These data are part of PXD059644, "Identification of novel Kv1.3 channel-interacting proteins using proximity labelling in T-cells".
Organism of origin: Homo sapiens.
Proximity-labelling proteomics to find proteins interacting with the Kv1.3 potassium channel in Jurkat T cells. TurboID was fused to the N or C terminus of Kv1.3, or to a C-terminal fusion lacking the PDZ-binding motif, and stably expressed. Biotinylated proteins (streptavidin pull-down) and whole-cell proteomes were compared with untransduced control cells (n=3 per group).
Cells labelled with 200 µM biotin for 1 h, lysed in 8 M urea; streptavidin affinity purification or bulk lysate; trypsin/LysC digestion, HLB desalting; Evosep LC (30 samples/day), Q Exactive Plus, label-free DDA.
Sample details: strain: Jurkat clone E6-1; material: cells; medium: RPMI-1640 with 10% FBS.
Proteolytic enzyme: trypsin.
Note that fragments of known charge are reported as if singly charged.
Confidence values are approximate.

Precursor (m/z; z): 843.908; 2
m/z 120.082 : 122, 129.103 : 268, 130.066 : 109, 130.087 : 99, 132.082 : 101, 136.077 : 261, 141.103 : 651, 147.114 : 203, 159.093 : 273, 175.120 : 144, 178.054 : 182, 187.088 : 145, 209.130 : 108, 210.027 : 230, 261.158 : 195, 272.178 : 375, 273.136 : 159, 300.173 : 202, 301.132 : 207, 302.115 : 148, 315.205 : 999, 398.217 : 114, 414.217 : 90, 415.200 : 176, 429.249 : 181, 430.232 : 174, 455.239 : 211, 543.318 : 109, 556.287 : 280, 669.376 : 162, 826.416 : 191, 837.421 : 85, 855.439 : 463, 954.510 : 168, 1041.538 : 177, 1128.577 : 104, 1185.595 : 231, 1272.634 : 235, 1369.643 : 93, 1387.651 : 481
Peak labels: y(1) +K = 147.114; y(2) +N = 261.158; y(3) +H = 398.217; y(4) +G = 455.239; y(5) +T = 556.287; y(6) +I = 669.376; y(8) +GE = 855.439; y(9) +V = 954.510; y(10) +S = 1041.538; y(11) +S = 1128.577; y(12) +G = 1185.595; y(13) +S = 1272.634; y(14) +D = 1387.651; b(2) +LW = 300.173; b(3) +D = 415.200; y(1)-H2O = 129.103; y(1)-NH3 = 130.087; y(8)-H2O = 837.421; y(14)-H2O = 1369.643; a(2) = 272.178; internal WD = 302.115; imm(W) = 159.093
First choice: LWDSGSSVGEITGHNK - high
PTMs: none; Matched intensity: 53%; Cleavage: one end was not made by the enzyme